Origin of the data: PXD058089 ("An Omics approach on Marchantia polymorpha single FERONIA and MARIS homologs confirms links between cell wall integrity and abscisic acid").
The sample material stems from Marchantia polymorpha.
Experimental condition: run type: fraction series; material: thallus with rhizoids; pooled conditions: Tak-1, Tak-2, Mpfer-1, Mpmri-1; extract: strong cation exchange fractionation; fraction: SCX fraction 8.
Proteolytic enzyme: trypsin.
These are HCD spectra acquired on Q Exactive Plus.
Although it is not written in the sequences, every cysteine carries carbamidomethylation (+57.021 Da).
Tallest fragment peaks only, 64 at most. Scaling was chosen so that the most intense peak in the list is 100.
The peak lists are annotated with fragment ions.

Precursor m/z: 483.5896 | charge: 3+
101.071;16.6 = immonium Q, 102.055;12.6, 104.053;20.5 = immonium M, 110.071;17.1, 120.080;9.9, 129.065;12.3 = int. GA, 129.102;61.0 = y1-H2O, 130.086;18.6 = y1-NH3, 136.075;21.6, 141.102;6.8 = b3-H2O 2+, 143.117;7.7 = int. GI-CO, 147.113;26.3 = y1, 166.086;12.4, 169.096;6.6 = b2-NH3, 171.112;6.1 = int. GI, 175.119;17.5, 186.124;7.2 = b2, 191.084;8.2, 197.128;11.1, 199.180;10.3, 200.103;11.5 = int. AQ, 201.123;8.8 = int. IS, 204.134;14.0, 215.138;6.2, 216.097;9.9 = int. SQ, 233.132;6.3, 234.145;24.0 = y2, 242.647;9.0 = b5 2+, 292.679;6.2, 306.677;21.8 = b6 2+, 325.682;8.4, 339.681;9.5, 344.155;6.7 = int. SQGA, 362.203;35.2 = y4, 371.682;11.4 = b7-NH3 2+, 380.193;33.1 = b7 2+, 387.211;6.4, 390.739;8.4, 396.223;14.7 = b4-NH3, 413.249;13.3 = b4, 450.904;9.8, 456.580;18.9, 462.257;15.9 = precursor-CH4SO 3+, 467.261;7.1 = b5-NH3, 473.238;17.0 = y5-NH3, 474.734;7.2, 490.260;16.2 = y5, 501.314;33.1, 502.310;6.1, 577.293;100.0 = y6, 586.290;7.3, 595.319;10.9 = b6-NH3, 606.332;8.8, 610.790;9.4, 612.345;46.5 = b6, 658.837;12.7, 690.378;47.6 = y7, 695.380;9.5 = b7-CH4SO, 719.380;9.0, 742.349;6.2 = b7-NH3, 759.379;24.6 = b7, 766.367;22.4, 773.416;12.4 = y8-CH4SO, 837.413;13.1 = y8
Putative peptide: KGINAQM[+15.9949]ISQGASK
Match confidence: 0.99
Chemical formula: C59H105N19O21S
Theoretical neutral mass: 1447.7453 Da
Matched intensity: 68%
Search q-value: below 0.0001
Order not shown by the fragments: K1-G2, I3-N4, G11-A12